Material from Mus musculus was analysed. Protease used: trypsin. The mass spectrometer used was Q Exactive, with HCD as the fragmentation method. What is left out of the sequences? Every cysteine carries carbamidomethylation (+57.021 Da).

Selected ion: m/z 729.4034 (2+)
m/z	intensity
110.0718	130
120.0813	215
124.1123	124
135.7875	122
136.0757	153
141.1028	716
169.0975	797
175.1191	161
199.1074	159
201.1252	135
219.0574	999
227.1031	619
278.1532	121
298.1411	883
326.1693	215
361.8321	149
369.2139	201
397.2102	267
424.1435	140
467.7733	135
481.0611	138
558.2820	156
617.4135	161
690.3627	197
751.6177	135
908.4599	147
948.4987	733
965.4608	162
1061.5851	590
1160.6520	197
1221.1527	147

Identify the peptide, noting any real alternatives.
APEVLSEDILLMK (99%)

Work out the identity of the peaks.
298.1411 = b3; 169.0975 = b2; 948.4987 = y8; 141.1028 = a2; 227.1031 = int PE; 1061.5851 = y9; 397.2102 = b4; 326.1693 = int PEV; 369.2139 = a4; 1160.6520 = y10; 617.4135 = y5; 199.1074 = int PE-28; 201.1252 = int LS; 278.1532 = y2

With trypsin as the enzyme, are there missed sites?
Count: 0.

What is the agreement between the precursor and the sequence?
Against the calculated m/z of 729.3996, the error is +5.2 ppm.

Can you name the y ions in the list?
y2, y5, y8, y9 and y10.